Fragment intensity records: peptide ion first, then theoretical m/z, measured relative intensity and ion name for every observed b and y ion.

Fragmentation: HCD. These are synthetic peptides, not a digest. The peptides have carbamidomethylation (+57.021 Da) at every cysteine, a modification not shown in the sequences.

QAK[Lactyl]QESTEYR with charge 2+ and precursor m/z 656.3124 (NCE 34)
175.119 / 20 [y1]
200.103 / 12 [b2]
338.182 / 54 [y2]
400.219 / 25 [b3]
456.707 / 1 [y7^2]
467.225 / 11 [y3]
528.278 / 1 [b4]
556.765 / 5 [y8^2]
568.273 / 18 [y4]
655.305 / 61 [y5]
784.347 / 90 [y6]
912.406 / 100 [y7]
1112.522 / 60 [y8]
1183.559 / 16 [y9]

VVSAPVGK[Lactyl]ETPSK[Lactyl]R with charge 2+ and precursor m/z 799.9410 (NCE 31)
175.119 / 20 [y1]
199.144 / 61 [b2]
286.176 / 30 [b3]
357.213 / 10 [b4]
375.235 / 3 [y2]
454.266 / 14 [b5]
495.267 / 2 [y7^2]
520.785 / 1 [b10^2]
553.334 / 3 [b6]
559.320 / 42 [y4]
573.312 / 1 [y9^2]
612.827 / 4 [b12^2]
621.838 / 97 [y10^2]
657.357 / 24 [y11^2]
660.367 / 25 [y5]
700.873 / 1 [y12^2]
750.407 / 2 [y13^2]
789.410 / 28 [y6]
989.526 / 15 [y7]
1046.548 / 51 [y8]
1145.616 / 15 [y9]
1224.647 / 2 [b12]
1242.669 / 100 [y10]
1313.706 / 9 [y11]
1400.738 / 29 [y12]
1499.806 / 1 [y13]

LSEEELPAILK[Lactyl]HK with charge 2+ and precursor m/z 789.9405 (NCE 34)
147.113 / 4 [y1]
201.123 / 16 [b2]
284.172 / 14 [y2]
330.166 / 4 [b3]
439.777 / 6 [y7^2]
459.209 / 7 [b4]
484.288 / 15 [y3]
496.319 / 1 [y8^2]
588.251 / 10 [b5]
597.372 / 14 [y4]
625.361 / 1 [y10^2]
701.335 / 1 [b6]
710.456 / 6 [y5]
781.493 / 6 [y6]
869.425 / 1 [b8]
878.546 / 100 [y7]
982.509 / 1 [b9]
991.630 / 15 [y8]
1120.672 / 9 [y9]
1249.715 / 7 [y10]
1378.758 / 3 [y11]
1465.790 / 2 [y12]

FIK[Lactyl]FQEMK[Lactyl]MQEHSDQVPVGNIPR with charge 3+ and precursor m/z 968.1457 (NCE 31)
175.119 / 18 [y1]
261.160 / 22 [b2]
272.172 / 23 [y2]
376.724 / 5 [y7^2]
385.256 / 7 [y3]
433.226 / 1 [b6^2]
461.276 / 83 [b3]
499.299 / 4 [y4]
556.320 / 27 [y5]
591.317 / 1 [y11^2]
608.344 / 6 [b4]
655.389 / 8 [y6]
659.847 / 6 [y12^2]
724.368 / 3 [y13^2]
728.354 / 3 [b10^2]
736.403 / 1 [b5]
752.441 / 100 [y7]
788.397 / 5 [y14^2]
851.510 / 1 [y8]
853.918 / 5 [y15^2]
861.405 / 1 [b12^2]
953.976 / 19 [y16^2]
979.568 / 19 [y9]
996.486 / 5 [b7]
1019.496 / 17 [y17^2]
1026.464 / 1 [b15^2]
1075.998 / 5 [b16^2]
1084.017 / 5 [y18^2]
1094.595 / 5 [y10]
1148.047 / 9 [y19^2]
1181.627 / 22 [y11]
1221.581 / 36 [y20^2]
1318.686 / 20 [y12]
1321.639 / 28 [y21^2]
1378.181 / 4 [y22^2]
1447.729 / 7 [y13]
1575.787 / 7 [y14]
1706.828 / 2 [y15]

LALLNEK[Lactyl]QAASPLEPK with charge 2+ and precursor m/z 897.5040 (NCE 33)
147.113 / 18 [y1]
185.128 / 54 [b2]
244.166 / 100 [y2]
298.213 / 47 [b3]
373.208 / 6 [y3]
411.297 / 5 [b4]
525.340 / 4 [b5]
570.817 / 3 [y10^2]
583.345 / 58 [y5]
654.382 / 5 [b6]
670.377 / 32 [y6]
741.414 / 24 [y7]
812.451 / 29 [y8]
940.510 / 29 [y9]
1140.626 / 27 [y10]
1269.668 / 16 [y11]
1383.711 / 31 [y12]
1496.796 / 9 [y13]